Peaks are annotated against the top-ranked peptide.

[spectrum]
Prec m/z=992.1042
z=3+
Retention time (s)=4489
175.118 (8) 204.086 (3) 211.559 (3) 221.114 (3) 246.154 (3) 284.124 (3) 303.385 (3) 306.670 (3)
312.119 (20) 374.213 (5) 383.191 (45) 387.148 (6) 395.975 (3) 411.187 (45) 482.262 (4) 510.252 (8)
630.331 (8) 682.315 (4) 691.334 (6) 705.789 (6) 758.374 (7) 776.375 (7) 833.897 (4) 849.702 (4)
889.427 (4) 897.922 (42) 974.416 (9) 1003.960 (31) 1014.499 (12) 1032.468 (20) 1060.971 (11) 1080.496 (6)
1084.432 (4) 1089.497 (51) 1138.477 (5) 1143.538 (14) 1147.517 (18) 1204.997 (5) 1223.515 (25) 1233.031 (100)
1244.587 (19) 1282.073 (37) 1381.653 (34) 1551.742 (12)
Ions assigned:
175.12: y1 +R
246.15: y2 +A
374.21: y3 +Q
630.33: y5 +QQ
758.37: y6 +Q
1014.50: y8 +QQ
1143.54: y9 +E
1244.59: y10 +T
1381.65: y11 +H
691.33: y11^2
1551.74: y13 +AV
776.38: y13^2
833.90: y14^2 +D
897.92: y16^2 +GA
1003.96: y18^2 +PD
1032.47: y19^2 +G
1060.97: y20^2 +G
1089.50: y21^2 +G
1233.03: y24^2 +GDD
312.12: b3 +[Gln->pyro-Glu]-QEA
411.19: b4 +V
510.25: b5 +V
682.32: b7 +GD
889.43: y16-NH3^2
1080.50: y21-H2O^2
1138.48: y22-NH3^2
284.12: a3
383.19: a4
482.26: a5
387.15: int(VGDD)
Suggested sequence: [Gln->pyro-Glu]-QEAVVGDDGGGPDGADAVHTEQQQQQQAR
How sure: confident
Modifications: cyclisation to pyroglutamate on the N-terminus
Formula: C119H184N40O50
Calculated mass: 2973.3085 Da
Explained intensity: 81%
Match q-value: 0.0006
Source protein: Uncharacterized protein (CHLRE_02g111200v5, A0A2K3E2Z9)
Residues: 756-784
Protein's organism: Chlamydomonas reinhardtii

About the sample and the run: The origin of the sample is Chlamydomonas reinhardtii. Digestion: trypsin. Instrument for these spectra: Q Exactive HF.